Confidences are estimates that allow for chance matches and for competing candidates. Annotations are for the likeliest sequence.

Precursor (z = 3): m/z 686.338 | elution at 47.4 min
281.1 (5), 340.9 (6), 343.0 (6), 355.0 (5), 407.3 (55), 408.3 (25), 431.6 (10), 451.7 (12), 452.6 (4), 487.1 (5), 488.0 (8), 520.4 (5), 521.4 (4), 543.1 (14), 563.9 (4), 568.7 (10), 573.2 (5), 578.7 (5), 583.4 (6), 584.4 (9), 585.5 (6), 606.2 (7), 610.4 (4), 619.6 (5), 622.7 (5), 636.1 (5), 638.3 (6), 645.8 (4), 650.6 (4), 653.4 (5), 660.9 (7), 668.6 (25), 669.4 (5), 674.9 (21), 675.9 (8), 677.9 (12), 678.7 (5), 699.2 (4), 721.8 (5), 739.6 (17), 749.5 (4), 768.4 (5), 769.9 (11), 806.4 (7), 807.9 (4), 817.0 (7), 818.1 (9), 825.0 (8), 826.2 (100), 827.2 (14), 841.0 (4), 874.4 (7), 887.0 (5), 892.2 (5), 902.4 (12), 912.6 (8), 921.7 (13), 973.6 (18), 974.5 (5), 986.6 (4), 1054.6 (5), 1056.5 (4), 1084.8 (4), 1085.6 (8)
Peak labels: 407.3: y3, 520.4: y4, 543.1: y9 2+, 568.7: b10 2+, 668.6: b6, 669.4: b6 iso1, 674.9: b12-H2O 2+, 739.6: b7, 806.4: y7, 826.2: b15 2+, 902.4: b8, 921.7: y8, 973.6: b9, 974.5: b9 iso1
Possible peptides:
1. NQIQLAAYAYDDGNIPYK [highly likely, 90%]
Mods: none
Formula: C93H137N23O30
Matched intensity: 48%
Bonds covered: 8 of 17
Protein: Uncharacterized protein (ACA1_332470, L8GLH9)
Residues: 114-131
Neutral mass: 2055.992 Da
Order not fixed by the main ion series: N1-A6, D12-N14, P16-K18

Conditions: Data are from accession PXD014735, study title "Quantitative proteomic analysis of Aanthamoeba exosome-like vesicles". The sample was taken from Acanthamoeba castellanii. The study characterises extracellular vesicles released by the free-living amoeba Acanthamoeba castellanii and tests their effects on host cells. Vesicles purified from culture supernatant were profiled by label-free LC-MS/MS proteomics in a single run. Sample conditions: strain: ATCC 30010; material: extracellular vesicles from culture supernatant; medium: PYG medium (proteose peptone yeast extract glucose); extract: exosome-like vesicle protein, trypsin digest, desalted. Enzymatic digestion was performed using trypsin. Spectra from LTQ Orbitrap, fragmentation method CID. MS2 resolution: low (0.5 m/z tolerance).